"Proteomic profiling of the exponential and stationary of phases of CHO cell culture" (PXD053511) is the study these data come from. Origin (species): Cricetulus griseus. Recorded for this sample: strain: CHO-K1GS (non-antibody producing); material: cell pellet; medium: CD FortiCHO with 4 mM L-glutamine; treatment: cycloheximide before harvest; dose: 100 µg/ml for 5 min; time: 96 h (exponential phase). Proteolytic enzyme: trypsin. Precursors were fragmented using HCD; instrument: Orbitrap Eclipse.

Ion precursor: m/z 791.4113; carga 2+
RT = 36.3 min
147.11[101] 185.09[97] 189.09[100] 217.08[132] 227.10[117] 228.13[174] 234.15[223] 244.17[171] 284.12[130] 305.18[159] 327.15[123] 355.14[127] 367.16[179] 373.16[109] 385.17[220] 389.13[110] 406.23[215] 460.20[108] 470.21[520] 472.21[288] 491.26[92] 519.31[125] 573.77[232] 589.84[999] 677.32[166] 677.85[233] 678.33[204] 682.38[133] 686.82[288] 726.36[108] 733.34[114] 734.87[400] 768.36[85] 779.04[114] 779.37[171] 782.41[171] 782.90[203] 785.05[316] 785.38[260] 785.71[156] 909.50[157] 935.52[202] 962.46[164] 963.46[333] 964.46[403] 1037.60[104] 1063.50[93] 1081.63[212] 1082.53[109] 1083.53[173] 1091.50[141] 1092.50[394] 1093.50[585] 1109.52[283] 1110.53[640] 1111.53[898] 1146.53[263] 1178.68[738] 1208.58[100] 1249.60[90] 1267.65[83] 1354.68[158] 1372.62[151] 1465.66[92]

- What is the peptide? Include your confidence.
  INSDDKNLYLTASK
Confidence in the match: 99%

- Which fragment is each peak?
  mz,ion
147.11,y1
234.15,y2
305.18,y3
406.23,y4
519.31,y5
682.38,y6
909.50,y8
1037.60,y9
1267.65,y11
1354.68,y12
677.85,y12^2
734.87,y13^2
228.13,b2
1063.50,b9
726.36,y13-NH3^2
782.41,prec-H2O^2
782.90,prec-NH3^2
Likely interfering peptide: SEDGVEGDLGETQSR, charge 2, m/z 789.85; its peaks: b2 217.08, b4 389.13, y4 491.26, y6 677.32, y9 962.46, y10 1091.50